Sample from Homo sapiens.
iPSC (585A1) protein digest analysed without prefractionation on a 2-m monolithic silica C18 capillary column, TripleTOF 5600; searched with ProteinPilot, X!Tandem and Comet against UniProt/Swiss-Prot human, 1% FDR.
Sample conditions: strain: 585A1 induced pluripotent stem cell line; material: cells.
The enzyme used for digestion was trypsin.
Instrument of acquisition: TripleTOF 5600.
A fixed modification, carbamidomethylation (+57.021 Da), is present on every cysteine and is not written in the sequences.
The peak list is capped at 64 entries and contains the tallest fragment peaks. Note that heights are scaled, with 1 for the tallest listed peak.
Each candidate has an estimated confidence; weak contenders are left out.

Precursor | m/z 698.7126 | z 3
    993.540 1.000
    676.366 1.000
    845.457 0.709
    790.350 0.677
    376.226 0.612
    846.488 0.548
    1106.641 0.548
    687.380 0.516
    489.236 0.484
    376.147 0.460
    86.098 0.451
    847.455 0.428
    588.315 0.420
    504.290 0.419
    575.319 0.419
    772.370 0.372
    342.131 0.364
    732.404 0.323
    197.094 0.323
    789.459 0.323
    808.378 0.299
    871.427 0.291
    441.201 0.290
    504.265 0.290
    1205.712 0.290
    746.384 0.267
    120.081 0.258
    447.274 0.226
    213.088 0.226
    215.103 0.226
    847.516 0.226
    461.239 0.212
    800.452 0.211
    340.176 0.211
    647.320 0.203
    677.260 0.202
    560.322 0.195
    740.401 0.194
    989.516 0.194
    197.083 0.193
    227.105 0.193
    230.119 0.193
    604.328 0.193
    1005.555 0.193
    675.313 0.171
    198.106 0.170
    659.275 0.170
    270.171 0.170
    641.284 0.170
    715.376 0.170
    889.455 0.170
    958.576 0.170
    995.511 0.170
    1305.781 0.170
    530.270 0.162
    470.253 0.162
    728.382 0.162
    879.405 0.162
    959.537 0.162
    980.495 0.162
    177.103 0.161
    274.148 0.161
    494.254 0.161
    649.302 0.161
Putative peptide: [Acetyl]-TASPDYLVVLFGITAGATGAK (90%)
Mods: acetylation on the N-terminus; Formula: C96H152N22O30; Monoisotopic mass: 2093.1045 Da; Matched intensity: 47%; Cleavages seen: 11 of 20; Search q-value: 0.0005; Protein's organism: Homo sapiens; Stretches of unproven order: T1-A2, S3-L7, G16-A17, T18-K21
Peak identities:
  993.540 y11+
  676.366 y8+
  790.350 b7+
  376.226 y4+
  846.488 y10+
  1106.641 y12+
  687.380 internal PDYLVV
  489.236 internal PDYL
  86.098 imm. L/I
  504.290 y6+
  575.319 y7+
  772.370 b7-H2O+
  197.094 b2-H2O+
  789.459 y9+
  871.427 b8-H2O+
  1205.712 y13+
  120.081 imm. F
  215.103 b2+
  659.275 b6-H2O+